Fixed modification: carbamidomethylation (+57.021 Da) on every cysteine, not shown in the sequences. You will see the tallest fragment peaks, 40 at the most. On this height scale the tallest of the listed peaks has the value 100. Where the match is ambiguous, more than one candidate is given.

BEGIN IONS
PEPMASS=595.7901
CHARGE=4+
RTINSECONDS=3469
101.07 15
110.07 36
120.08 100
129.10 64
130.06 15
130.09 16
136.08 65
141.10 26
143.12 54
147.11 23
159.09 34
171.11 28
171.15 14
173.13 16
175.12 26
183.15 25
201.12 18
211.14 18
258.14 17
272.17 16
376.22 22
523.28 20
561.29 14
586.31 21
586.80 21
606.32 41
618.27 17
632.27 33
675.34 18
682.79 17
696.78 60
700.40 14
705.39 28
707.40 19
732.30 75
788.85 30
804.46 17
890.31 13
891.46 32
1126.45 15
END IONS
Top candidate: none found

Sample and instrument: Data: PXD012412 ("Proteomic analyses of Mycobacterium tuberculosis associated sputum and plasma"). Species listed for the study: Mycobacterium tuberculosis and Homo sapiens. Proteomic survey of sputum and blood plasma from people with active tuberculosis, latent tuberculosis and healthy individuals, aiming to find biomarkers that distinguish infection outcomes. The enzyme used for digestion was trypsin. Instrument: Q Exactive; fragmentation: HCD.